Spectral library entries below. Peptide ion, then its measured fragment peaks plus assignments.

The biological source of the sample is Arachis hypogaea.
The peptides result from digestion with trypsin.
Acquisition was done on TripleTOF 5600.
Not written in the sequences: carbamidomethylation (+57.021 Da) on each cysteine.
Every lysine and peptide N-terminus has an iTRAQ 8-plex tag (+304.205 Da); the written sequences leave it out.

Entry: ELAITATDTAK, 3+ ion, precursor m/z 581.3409
110.071 416
129.102 129
136.075 538
138.037 157
141.094 325
143.102 403
145.098 625
147.111 234
157.095 139
159.104 162
160.088 190
161.110 195
162.096 122
163.098 123
163.111 158
175.119 252
189.088 213
201.182 994
203.182 430
205.186 146
219.191 665
221.196 257
223.202 173
270.112 133
305.211 156 cleaved tag
305.214 318
309.123 109
323.221 184
328.121 112
362.234 100
399.190 95
406.253 168 a1
418.289 386
418.308 201
420.247 122 y5(2+)
434.254 983 b1
440.283 111
451.316 975 y1
452.285 96
508.324 102
508.342 222
519.345 106 a2
522.349 374 y2
522.370 201
536.319 116
547.329 661 b2
547.356 306
549.283 224
590.377 91 a3
590.403 120
618.356 357
618.373 999 b3
618.404 284
623.399 128 y3
703.442 87
714.342 89
731.450 334 b4
731.490 101
788.489 89
791.433 103
814.517 141
849.508 100
867.415 145
1216.532 107
Estimated confidence: 99%

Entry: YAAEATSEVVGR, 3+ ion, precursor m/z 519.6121
102.057 286
110.071 530
136.076 654 Y immonium
138.039 222
141.102 333
143.102 629
145.103 592
147.108 385
158.092 260 y1-17
160.089 210
161.108 209
162.095 272
163.109 296
175.118 368 y1
185.098 209
189.087 212
201.173 259
201.184 999
203.185 469
217.084 287
219.191 616
221.197 258
302.150 147
305.206 443
305.211 382 cleaved tag
305.227 160
314.188 212 y3-17
323.221 369
362.230 146
374.237 195
376.251 175
404.286 240
418.295 307
420.254 197
430.274 296 y4
434.260 335
440.284 185 a1
447.305 162
451.300 172
451.313 472
451.331 431
468.262 430
468.283 714 b1
530.288 308
538.352 146
539.302 261
539.320 483 b2
548.372 146
556.299 184
559.328 147 y5
562.328 196
564.404 216
566.324 152
576.331 148
582.356 146 a3
610.348 431 b3
646.346 271 y6
646.368 229
739.385 246 b4
739.404 258
739.434 246
747.416 259
749.430 148
818.434 209 y8
Estimated confidence: 99%

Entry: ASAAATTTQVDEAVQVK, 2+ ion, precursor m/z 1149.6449
143.105 436
145.102 246
201.181 679
219.196 307
259.098 249
305.207 249
376.250 495 b1
381.153 123
406.263 123
418.305 184
432.277 186
434.264 156
434.310 125
440.185 123
445.269 451 b2-18
447.314 123
451.309 811
451.327 999 y1
460.260 201
463.291 263 b2
481.228 186
494.272 139
504.308 123
516.323 247
534.324 314 b3
550.380 561 y2
557.212 246
605.381 562
606.344 307
661.416 263 y3-17
675.382 202
676.379 562
676.427 433
678.452 781 y3
725.373 184
759.419 311 b6-18
777.433 556 b6
777.525 439 y4
848.564 204 y5
849.548 184
857.430 184
860.484 340 b7-18
878.499 247 b7
944.418 186
948.961 267
950.474 264
977.589 561 y6
1040.554 377
1092.614 247 y7
1093.593 186
1107.585 434 b9
1140.630 621 precursor-18(2+)
1140.677 370
1146.525 369
1191.715 495
1321.648 372
1321.677 249 b11
1321.729 246
1420.788 187 y10
1450.736 250 b12
1475.693 184
1519.795 224
1549.858 184
1620.806 202
Estimated confidence: 99%

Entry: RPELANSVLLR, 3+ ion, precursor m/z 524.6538
110.070 920
136.075 536
138.038 356
141.092 219
143.101 467
145.108 341
147.107 384
153.109 467
158.090 232 y1-17
160.089 219
161.108 589
175.120 646 y1
199.109 206
201.183 999
203.184 399
205.191 205
219.197 535
221.195 219
227.104 246
301.151 123
303.193 123
304.226 259
305.207 287
322.238 163
323.221 238
331.125 127
362.236 264
376.263 157
386.749 135
388.237 122
401.279 207
404.278 136
406.270 127
418.298 136
420.230 201
433.293 122
436.267 246 b5(2+)
440.260 135
444.282 410
444.305 261
451.312 632
451.332 387
457.300 120
461.309 123 b1
491.277 136
505.287 130
522.349 150
534.308 123
562.346 136
587.344 143
587.389 154 y5
659.389 302
659.405 149 a3
670.375 196 b3-17
687.408 232 b3
702.434 129
772.493 123 a4
800.488 163 b4
871.528 145 b5
886.560 121
985.567 369 b6
1054.592 157 b7-18
1111.633 190 y10
1571.932 781
Estimated confidence: 99%

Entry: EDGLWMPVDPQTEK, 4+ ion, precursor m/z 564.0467
104.053 123 M immonium
110.071 498
130.065 224
132.080 206
136.075 141
141.101 155
143.100 210
145.104 250
147.108 157
159.092 999 W immonium
169.133 327
175.117 179
197.128 134
201.182 558
203.184 206
219.193 441
221.194 159
226.117 181
285.160 130
305.208 300
312.157 873 PVD internal
323.214 148
323.228 177
362.232 119
418.297 272
432.246 182
432.265 364
434.254 210 b1
434.271 112
442.260 119
443.200 148
451.302 220
451.314 761 y1
451.332 423
549.277 509 b2
549.310 139
562.363 119
569.311 246
569.331 206
580.370 264 y2
606.303 912 b3
606.333 236
681.398 219 y3
681.438 142
691.388 415 a4
691.414 173
698.344 130
719.381 739 b4
719.403 527
719.429 182
877.483 200
888.495 109 y5-18
905.434 186
905.470 586 b5
906.500 170
906.523 112 y5
906.538 152
1066.617 164
1151.712 115
1179.696 115
1217.674 134 y8
1325.794 130
1440.838 232
2251.234 282
Estimated confidence: 99%